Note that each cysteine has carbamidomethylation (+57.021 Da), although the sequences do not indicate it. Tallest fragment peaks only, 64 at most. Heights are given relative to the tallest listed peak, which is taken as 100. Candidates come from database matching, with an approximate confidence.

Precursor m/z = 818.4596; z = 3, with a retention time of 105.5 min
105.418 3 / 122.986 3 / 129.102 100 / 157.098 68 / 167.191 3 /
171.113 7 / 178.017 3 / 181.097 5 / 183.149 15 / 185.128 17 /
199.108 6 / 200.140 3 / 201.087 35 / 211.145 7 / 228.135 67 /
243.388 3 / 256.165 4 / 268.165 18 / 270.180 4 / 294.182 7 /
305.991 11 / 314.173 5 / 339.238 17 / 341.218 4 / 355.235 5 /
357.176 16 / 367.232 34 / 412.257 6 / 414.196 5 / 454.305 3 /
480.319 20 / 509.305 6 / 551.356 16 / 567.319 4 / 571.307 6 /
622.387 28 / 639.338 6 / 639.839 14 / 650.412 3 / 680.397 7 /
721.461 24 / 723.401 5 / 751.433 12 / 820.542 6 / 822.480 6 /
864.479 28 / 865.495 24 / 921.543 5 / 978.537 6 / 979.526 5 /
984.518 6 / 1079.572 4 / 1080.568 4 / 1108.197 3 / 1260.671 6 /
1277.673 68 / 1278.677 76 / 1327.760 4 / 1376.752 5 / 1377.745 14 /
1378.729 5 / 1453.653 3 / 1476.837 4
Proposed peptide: (+43.01)-IAEPIGVIAAVVPTTNPTSTAIFK
Confidence in the match: tentative, 40%
Could also be: nothing close
Precursor neutral mass: 2452.357 Da
Fragment matches: y2 = 294.182 | y8 = 864.479 | y9 = 978.537 | y10 = 1079.572 | y12 = 1277.673 | y12++ = 639.338 | y13 = 1376.752 | b1 = 157.098 | b2 = 228.135 | b3 = 357.176 | b5 = 567.319 | b7 = 723.401 | y12-NH3 = 1260.671 | a1 = 129.102 | a2 = 200.140 | int IG = 171.113 | int PT-H2O = 181.097 | int PI-CO = 183.149 | int IA = 185.128 | int PT = 199.108 | int AE = 201.087 | int PI = 211.145 | int IAA = 256.165 | int PIG = 268.165 | int IGV = 270.180 | int GVIA = 341.218 | int VIAA = 355.235 | int PIGV = 367.232 | int PTTN = 414.196 | int PIGVI = 480.319 | int PIGVIA = 551.356 | int PTSTAI = 571.307 | y10 iso1 = 1080.568 | y12 iso1 = 1278.677

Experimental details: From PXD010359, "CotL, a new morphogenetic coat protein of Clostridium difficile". The sample was taken from Clostridioides difficile 630. Sample details: strain: 630; material: spores; extract: total spore proteins, urea 8 M. Digestion was done with trypsin. Recorded with HCD fragmentation (instrument: Q Exactive HF).